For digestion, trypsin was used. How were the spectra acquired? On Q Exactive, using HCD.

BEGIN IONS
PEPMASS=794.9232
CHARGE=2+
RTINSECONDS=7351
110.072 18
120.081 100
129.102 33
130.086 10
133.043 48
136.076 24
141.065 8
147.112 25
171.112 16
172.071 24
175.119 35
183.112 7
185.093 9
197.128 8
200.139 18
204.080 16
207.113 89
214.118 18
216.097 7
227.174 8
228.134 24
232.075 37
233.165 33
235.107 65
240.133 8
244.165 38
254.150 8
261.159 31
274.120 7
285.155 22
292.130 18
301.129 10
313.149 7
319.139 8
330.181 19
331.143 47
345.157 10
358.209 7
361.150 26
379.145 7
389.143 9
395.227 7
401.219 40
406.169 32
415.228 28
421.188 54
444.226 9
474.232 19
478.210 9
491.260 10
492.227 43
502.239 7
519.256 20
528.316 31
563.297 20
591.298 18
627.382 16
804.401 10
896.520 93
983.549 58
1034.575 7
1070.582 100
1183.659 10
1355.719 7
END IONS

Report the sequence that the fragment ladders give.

Precursor (2+) at m/z 794.9232: neutral mass 1587.832 Da.

From a start of water plus a proton (19.018), the y ions read from the C-terminal end:
y1 147.112: +128.094 = K
y2 244.165: +97.053 = P
y3 358.209: +114.044 = N
y4 415.228: +57.019 = G
y5 528.316: +113.088 = L/I
y6 627.382: +99.066 = V
y? 896.520: +269.138 = an unassigned stretch
y? 983.549: +87.029 = S
y? 1070.582: +87.033 = S
y? 1183.659: +113.077 = L/I
MH+ - last y ion: 405.18 = an unassigned stretch

b-ion series, N-terminus onward, starting at 1.007 (a proton):
b2 235.107: +234.100 = a gap that could be A + Y, or F + S, or H + P
b3 292.130: +57.023 = G
b4 406.169: +114.039 = N
b5 519.256: +113.087 = L/I

Result: [234.100 Da]GNLSS[269.138 Da]VLGNPK, incomplete where a mass is shown. Each L may be isoleucine.

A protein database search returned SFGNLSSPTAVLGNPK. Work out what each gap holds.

- SF: calculated 234.100, observed 234.100
- PTA: calculated 269.138, observed 269.138
Total: 1587.826 Da calculated, 1587.832 Da from the precursor.

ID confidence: 0.99
Ions assigned:
120.081	immonium F
129.102	y1-H2O
130.086	y1-NH3
147.112	y1
171.112	AV internal
172.071	GN internal
185.093	SP internal
200.139	NL-CO internal
207.113	a2
228.134	NL internal
235.107	b2
244.165	y2
274.120	b3-H2O
285.155	GNL internal
292.130	b3
319.139	FGN internal
358.209	y3
389.143	b4-NH3
406.169	b4
415.228	y4
491.260	a5
519.256	b5
528.316	y5
627.382	y6
896.520	y9
983.549	y10
1070.582	y11
1183.659	y12